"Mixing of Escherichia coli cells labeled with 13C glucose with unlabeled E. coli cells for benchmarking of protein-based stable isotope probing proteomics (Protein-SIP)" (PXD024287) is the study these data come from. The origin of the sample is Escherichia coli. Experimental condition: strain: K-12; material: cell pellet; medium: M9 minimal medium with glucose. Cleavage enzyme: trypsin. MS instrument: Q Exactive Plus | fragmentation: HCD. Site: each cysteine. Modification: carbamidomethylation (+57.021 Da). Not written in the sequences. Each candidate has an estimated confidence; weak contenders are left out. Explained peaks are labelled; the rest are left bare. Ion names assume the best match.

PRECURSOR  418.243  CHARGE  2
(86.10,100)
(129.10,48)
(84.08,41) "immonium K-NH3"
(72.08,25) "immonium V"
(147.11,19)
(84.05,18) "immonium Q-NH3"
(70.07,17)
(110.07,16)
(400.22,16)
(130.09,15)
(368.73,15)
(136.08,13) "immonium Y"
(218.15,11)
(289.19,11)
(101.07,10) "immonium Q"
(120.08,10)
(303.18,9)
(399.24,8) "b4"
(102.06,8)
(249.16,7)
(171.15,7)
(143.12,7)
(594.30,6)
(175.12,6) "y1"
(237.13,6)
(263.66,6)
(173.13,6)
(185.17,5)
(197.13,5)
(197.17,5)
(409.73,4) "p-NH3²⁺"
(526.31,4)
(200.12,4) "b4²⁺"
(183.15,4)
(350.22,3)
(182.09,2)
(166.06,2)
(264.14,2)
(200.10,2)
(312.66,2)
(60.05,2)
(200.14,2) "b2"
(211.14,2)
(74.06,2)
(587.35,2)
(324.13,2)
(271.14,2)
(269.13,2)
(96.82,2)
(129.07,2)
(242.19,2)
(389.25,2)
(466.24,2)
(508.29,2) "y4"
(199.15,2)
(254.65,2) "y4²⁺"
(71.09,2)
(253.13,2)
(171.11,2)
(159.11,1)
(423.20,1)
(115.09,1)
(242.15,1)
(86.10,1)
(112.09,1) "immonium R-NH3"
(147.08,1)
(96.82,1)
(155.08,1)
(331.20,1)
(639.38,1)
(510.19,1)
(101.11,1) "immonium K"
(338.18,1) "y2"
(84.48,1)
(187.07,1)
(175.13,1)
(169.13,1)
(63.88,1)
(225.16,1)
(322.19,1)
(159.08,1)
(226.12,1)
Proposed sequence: AKQAVYR
Certainty: 0.55
Other contenders: -
Neutral mass: 834.471 Da